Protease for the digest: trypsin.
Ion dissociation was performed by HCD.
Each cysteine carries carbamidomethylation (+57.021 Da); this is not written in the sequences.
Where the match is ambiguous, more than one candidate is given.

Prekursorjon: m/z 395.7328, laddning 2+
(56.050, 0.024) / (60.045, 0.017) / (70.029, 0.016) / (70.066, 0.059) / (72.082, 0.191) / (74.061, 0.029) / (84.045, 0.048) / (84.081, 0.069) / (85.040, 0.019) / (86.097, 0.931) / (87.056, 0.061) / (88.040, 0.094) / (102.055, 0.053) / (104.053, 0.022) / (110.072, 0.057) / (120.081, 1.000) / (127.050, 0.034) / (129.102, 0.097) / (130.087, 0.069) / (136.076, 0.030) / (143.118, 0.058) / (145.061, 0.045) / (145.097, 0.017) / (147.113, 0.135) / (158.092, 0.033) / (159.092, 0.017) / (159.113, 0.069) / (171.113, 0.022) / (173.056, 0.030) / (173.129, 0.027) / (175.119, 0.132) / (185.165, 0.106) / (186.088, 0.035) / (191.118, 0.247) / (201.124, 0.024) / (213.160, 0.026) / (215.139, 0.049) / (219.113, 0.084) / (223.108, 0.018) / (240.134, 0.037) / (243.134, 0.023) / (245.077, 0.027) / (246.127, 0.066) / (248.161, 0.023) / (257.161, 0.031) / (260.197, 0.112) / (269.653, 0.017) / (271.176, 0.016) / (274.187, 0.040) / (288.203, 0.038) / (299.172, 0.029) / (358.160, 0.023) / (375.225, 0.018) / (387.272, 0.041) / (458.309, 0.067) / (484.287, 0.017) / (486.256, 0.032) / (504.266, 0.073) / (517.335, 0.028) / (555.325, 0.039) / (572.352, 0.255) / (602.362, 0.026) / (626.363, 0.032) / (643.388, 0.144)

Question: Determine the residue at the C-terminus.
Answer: Arginine, R.

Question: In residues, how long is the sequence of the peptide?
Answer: It contains 7 residues.

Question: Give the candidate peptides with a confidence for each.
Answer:
1. FANALVR, very high

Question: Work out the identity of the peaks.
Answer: F immonium = 120.08, L/I immonium = 86.10, y5 = 572.35, a2 = 191.12, V immonium = 72.08, y6 = 643.39, y1 = 175.12, internal LV-CO = 185.17, b2 = 219.11, y4 = 458.31, N immonium = 87.06, y3 = 387.27, y2 = 274.19, y5-NH3 = 555.33, internal AN = 186.09, y1-NH3 = 158.09, y6-NH3 = 626.36, y2-NH3 = 257.16, internal NAL = 299.17, internal LV = 213.16